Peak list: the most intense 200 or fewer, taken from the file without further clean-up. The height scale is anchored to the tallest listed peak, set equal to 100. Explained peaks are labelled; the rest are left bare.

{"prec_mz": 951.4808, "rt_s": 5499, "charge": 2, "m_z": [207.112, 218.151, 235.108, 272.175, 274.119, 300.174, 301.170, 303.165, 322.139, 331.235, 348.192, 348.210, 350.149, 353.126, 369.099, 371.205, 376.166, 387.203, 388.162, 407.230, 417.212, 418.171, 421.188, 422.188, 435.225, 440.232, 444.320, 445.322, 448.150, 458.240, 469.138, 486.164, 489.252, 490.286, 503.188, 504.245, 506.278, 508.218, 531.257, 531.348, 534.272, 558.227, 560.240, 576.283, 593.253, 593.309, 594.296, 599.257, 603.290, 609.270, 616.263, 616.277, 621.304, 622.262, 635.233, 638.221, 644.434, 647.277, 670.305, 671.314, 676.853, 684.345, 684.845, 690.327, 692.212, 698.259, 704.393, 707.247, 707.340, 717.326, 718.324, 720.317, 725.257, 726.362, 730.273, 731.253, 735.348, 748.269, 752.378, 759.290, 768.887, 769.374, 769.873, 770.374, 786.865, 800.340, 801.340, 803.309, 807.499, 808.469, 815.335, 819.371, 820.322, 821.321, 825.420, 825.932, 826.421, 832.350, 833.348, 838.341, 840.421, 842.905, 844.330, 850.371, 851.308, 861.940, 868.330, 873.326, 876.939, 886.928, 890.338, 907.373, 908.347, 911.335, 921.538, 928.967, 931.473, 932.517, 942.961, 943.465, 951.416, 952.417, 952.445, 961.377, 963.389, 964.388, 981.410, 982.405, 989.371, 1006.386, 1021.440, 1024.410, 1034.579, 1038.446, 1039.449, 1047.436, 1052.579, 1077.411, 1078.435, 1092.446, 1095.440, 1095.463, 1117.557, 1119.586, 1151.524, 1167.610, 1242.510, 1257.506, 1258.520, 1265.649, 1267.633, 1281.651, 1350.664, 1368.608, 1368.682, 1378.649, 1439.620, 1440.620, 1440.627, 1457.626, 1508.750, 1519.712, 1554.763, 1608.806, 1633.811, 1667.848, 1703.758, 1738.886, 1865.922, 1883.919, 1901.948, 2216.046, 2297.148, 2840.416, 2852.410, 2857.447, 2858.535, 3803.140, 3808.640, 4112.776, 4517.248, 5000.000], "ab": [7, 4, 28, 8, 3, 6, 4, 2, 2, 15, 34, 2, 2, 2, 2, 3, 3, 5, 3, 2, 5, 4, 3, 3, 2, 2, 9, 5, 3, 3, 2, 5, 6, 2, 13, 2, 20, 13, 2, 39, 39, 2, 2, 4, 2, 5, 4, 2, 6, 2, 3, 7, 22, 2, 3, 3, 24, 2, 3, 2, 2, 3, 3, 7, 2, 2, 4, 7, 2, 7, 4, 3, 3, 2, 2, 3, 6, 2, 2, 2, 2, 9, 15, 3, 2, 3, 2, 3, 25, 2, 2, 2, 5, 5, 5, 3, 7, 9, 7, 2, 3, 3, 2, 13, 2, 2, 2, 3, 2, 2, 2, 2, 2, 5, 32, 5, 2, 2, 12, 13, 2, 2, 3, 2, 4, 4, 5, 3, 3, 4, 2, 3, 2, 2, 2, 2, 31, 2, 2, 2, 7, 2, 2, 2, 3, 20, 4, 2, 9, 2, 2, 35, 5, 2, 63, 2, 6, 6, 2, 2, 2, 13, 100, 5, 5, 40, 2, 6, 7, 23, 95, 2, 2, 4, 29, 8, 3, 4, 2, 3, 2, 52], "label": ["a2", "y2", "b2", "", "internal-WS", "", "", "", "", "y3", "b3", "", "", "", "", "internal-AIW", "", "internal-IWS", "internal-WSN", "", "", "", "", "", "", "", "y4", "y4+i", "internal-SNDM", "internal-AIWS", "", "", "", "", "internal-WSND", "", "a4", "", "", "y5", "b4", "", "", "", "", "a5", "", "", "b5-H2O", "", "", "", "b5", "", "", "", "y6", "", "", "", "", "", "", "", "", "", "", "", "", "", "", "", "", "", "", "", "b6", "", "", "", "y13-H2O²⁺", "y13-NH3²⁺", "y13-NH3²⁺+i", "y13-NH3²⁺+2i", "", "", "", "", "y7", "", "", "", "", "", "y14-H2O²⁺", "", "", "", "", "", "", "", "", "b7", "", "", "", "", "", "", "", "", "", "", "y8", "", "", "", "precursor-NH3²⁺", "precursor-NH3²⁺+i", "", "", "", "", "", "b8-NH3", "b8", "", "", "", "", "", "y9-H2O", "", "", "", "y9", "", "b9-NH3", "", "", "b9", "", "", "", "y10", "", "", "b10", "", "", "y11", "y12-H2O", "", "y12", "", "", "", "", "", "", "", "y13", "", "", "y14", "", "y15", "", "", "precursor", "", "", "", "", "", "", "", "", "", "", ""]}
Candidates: {"YAIWSNDMNYLSLLAK": 0.99}
Modifications: none | Precursor error: +4.1 ppm | Matched intensity: 62% | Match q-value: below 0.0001 | Observed mass: 1900.947 Da | Order not fixed by the main ion series: A15-K16

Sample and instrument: This sample is of Adineta vaga origin. Sample details: material: whole animal soluble protein extract. Protease for the digest: trypsin. Measurements were performed with timsTOF Pro as the instrument.